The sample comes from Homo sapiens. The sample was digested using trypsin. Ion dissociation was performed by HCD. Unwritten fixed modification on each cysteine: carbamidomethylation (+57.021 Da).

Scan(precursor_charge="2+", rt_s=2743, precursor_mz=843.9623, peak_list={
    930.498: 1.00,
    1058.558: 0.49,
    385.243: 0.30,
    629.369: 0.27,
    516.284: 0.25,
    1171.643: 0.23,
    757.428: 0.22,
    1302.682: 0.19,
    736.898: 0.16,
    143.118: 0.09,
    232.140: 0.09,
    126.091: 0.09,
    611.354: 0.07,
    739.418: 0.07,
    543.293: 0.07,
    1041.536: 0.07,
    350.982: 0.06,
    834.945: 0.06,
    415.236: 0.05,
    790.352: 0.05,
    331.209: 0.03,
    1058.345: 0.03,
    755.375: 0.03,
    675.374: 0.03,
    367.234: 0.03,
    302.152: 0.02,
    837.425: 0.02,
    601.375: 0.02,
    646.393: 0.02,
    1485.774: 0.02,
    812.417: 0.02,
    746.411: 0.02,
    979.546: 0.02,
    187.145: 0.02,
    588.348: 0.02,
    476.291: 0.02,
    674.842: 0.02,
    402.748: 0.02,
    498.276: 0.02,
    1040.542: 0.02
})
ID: [+42.0106]-TLKMIQPSASGSLVGR, probability 98%
Modifications: acetylation on the N-terminus
Molecular formula: C72H127N21O23S
Calculated monoisotopic mass: 1685.9134 Da
Precursor error: -2.0 ppm
Share of listed intensity explained: 79%
Species: Homo sapiens
Measured neutral mass: 1685.910 Da
Fragment ions: 232.14 = y2; 331.21 = y3; 367.23 = b3-H2O; 385.24 = b3; 498.28 = b4-H2O; 516.28 = b4; 588.35 = y6; 601.38 = a5; 611.35 = b5-H2O; 629.37 = b5; 675.37 = y7; 739.42 = b6-H2O; 746.41 = y8; 757.43 = b6; 930.50 = y10; 1040.54 = y11-H2O; 1041.54 = y11-NH3; 1058.56 = y11; 1171.64 = y12; 1302.68 = y13